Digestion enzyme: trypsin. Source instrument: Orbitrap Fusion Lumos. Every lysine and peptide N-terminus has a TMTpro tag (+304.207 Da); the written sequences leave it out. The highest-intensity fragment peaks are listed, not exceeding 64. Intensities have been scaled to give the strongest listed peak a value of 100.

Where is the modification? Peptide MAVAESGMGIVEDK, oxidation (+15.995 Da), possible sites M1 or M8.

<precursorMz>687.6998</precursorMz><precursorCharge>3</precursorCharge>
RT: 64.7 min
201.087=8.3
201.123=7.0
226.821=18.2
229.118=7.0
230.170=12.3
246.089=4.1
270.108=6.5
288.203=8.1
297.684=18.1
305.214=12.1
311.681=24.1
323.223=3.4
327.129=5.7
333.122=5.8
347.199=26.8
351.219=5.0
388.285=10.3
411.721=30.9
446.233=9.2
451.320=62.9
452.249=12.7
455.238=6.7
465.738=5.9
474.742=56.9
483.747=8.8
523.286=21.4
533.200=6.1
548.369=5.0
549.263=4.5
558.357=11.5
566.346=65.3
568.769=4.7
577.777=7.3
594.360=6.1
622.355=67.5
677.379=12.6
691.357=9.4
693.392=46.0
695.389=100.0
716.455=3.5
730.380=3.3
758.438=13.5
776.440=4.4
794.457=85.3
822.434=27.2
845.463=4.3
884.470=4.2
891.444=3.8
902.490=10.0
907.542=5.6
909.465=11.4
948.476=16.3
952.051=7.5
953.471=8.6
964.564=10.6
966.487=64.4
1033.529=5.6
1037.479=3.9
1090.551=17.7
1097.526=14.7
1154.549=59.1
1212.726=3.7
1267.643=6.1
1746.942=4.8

What is seen for b3 at 622.355, b4 at 693.392 and b7 at 966.487 fits M1 and does not fit M8. Site = M1; peptide = M[Oxidation]AVAESGMGIVEDK.

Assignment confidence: near certain, 99%
Labelled peaks:
ion	m/z
internal AE	201.087
internal VE-28	201.123
internal VE	229.118
internal GMG	246.089
intact tag	305.214
internal SGMG	333.122
y1	451.320
b1	452.249
b2	523.286
b3-64	558.357
y2	566.346
a3	594.360
b3	622.355
y3-18	677.379
b4	693.392
y3	695.389
b5-64	758.438
y4-18	776.440
y4	794.457
b5	822.434
b6-64	845.463
b7-64	902.490
y5	907.542
b6	909.465
b7-18	948.476
y6	964.564
b7	966.487
b8-64	1033.529
b9-64	1090.551
b8	1097.526
b9	1154.549
b10	1267.643